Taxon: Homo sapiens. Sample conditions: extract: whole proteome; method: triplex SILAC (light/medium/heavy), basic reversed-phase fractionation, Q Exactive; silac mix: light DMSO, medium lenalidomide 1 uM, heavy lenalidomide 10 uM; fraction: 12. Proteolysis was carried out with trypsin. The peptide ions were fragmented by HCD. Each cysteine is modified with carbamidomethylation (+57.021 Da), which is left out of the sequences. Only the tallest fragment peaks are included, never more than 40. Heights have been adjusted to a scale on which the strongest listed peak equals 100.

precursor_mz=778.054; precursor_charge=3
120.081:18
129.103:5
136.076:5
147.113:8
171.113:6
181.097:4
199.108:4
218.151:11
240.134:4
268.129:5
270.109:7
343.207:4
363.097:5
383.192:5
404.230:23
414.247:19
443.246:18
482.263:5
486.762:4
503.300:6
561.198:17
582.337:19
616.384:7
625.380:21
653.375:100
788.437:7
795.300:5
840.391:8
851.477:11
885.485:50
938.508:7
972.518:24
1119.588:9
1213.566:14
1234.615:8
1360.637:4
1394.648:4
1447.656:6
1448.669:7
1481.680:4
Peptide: RSVAPAAPTSCDFSPGDLVWAK
Probability: 99%
Next best: nothing close
Elemental formula: C103H158N28O32S
Theoretical neutral mass: 2331.1318 Da
Bond coverage: 16 of 21
Neutral mass: 2331.140 Da
Stretches of unproven order: R1-V3, P5-A6, P8-T9, G16-D17
What each peak is: y1 = 147.113; y2 = 218.151; y3 = 404.230; y4 = 503.300; y5 = 616.384; y7 = 788.437; y8 = 885.485; y8++ = 443.246; y9 = 972.518; y9++ = 486.762; y10 = 1119.588; y11 = 1234.615; y12 = 1394.648; y13 = 1481.680; y15++ = 840.391; b3 = 343.207; b4 = 414.247; b6 = 582.337; b7 = 653.375; b9 = 851.477; b10 = 938.508; b12 = 1213.566; b13 = 1360.637; b14 = 1447.656; y1-H2O = 129.103; a7 = 625.380; VA internal = 171.113; PT-H2O internal = 181.097; PT internal = 199.108; APA internal = 240.134; PGD internal = 270.109; SCD internal = 363.097; PGDL internal = 383.192; PGDLV internal = 482.263; PTSCD internal = 561.198; immonium F = 120.081; b14 M+1 = 1448.669